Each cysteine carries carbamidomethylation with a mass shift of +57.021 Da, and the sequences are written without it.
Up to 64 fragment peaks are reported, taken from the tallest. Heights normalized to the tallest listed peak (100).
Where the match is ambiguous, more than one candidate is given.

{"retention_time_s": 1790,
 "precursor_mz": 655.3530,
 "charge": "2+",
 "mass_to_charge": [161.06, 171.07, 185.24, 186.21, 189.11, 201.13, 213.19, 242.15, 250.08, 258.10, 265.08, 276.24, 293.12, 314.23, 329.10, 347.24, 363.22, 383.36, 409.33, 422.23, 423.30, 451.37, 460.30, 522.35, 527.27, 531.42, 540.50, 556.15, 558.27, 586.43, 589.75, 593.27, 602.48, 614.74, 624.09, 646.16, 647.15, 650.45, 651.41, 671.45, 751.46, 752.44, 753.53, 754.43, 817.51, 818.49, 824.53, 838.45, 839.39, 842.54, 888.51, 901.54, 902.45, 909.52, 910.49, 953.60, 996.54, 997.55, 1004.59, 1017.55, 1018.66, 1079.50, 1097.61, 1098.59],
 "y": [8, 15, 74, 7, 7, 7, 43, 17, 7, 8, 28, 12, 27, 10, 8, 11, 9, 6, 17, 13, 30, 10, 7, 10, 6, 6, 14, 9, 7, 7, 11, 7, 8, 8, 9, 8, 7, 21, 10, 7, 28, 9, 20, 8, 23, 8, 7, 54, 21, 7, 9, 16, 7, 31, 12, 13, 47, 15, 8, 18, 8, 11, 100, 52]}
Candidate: LVTSASTGAVFEK - 0.99
Modified residues: none
Precursor error: -0.8 ppm
Share of listed intensity explained: 58%
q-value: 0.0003
Neutral mass: 1308.691 Da
Residues whose order the peaks leave open: L1-V2, E12-K13
What each peak is: {"y2": 276.24, "y3": 423.30, "y4": 522.35, "y5": 593.27, "y6": 650.45, "y7": 751.46, "y8": 838.45, "y9": 909.52, "y10": 996.54, "y11": 1097.61, "b2": 213.19, "b3": 314.23, "y2-H2O": 258.10, "y11-H2O 2+": 540.50, "b4-H2O": 383.36, "a2": 185.24, "a6": 531.42, "y6 isotope": 651.41, "y7 isotope": 752.44, "y8 isotope": 839.39, "y9 isotope": 910.49, "y10 isotope": 997.55, "y11 isotope": 1098.59}

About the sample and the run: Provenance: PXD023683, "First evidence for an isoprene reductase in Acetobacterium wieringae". Peptides were produced with trypsin as the protease. Tandem mass spectra were obtained on Orbitrap Fusion Lumos by means of HCD fragmentation. Expect fragment mass errors of up to 0.5 m/z.